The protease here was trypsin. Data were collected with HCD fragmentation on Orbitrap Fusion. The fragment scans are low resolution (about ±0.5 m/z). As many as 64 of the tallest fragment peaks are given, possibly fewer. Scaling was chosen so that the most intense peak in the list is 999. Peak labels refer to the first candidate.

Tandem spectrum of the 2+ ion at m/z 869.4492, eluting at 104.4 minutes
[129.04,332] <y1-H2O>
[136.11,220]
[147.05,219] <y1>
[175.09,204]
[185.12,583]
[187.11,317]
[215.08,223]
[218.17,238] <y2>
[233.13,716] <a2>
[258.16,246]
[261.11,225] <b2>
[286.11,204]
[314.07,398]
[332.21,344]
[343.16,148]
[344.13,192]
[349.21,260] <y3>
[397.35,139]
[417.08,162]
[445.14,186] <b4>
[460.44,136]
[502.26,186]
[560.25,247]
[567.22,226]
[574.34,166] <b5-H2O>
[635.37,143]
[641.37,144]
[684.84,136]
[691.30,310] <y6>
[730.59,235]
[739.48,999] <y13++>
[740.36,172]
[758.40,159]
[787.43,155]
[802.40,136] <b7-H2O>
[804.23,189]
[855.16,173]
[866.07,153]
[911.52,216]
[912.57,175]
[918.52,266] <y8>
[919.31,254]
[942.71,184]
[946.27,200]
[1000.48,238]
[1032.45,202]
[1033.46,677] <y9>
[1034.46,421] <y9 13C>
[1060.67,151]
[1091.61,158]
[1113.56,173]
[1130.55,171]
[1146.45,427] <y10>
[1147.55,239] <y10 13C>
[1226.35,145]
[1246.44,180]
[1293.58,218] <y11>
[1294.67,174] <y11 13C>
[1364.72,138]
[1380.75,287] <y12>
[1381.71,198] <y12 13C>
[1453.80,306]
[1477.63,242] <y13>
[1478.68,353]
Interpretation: FLPSFIDNIDNLMAK (prob. 99%)
Calculated mass: 1736.8807 Da | Share of listed intensity explained: 43% | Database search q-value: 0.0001 | Measured neutral mass: 1736.884 Da